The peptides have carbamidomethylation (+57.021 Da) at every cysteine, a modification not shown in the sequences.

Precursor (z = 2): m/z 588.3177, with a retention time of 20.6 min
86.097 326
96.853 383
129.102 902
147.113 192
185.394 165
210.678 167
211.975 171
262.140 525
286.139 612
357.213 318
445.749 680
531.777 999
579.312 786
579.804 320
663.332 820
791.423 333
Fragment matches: 147.113 y1 +K, 262.140 y2 +D, 663.332 y6, 791.423 y7 +K, 445.749 y8^2+ +V, 531.777 y10^2+ +GD, 286.139 b3 +IGD, 129.102 y1-H2O, 579.312 precursor-H2O^2+, 579.804 precursor-NH3^2+, 86.097 immonium L/I
Assignment: IGDVKGESKDK
Estimated confidence: 99%
Modified residues: none
Theoretical neutral mass: 1174.6194 Da
Error: +1.3 ppm
Backbone bonds with an ion: 6 of 10
Source protein: Protein hcp1 (hcp1, Q9I747)
Residues the ladder does not order: G2-D3, G6-K9

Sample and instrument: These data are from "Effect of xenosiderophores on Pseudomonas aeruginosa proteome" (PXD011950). Taxonomy: Pseudomonas aeruginosa PAO1. The proteins had been digested by trypsin. The instrument was Q Exactive.